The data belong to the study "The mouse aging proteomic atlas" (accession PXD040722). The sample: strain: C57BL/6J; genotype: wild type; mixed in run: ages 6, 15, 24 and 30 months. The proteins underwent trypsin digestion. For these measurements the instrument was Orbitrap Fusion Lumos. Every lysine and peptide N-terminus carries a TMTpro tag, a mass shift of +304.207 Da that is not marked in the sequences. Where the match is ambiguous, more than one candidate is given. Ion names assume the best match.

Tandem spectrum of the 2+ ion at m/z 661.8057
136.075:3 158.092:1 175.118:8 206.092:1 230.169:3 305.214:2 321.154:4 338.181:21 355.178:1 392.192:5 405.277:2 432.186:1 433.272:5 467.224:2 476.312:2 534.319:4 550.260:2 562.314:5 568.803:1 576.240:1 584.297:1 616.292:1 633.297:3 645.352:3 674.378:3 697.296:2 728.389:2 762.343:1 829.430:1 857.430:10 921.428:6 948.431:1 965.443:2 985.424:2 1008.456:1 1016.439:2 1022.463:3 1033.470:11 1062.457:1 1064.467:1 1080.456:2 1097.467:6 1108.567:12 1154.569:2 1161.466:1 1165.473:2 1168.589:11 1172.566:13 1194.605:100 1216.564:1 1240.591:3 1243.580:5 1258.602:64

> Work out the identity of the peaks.
Y immonium: 136.075
y1-NH3: 158.092
y1: 175.118
whole tag: 305.214
y2-NH3: 321.154
y2: 338.181
a1: 405.277
b1: 433.272
y3: 467.224
a2: 534.319
y4-CH4SO: 550.260
b2: 562.314
b3-CH4SO: 645.352
y5-CH4SO: 697.296
b5-CH4SO: 921.428
b5: 985.424

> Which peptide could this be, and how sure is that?
QEM[Oxidation]M[Oxidation]EYR, probability 0.99

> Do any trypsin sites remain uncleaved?
The peptide contains none.

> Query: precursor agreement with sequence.
Referenced to the computed m/z of 661.8056, the error is +0.1 ppm.

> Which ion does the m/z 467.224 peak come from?
The ion observed at m/z 467.224 is y3. It represents the last 3 residues (EYR), charge 1+.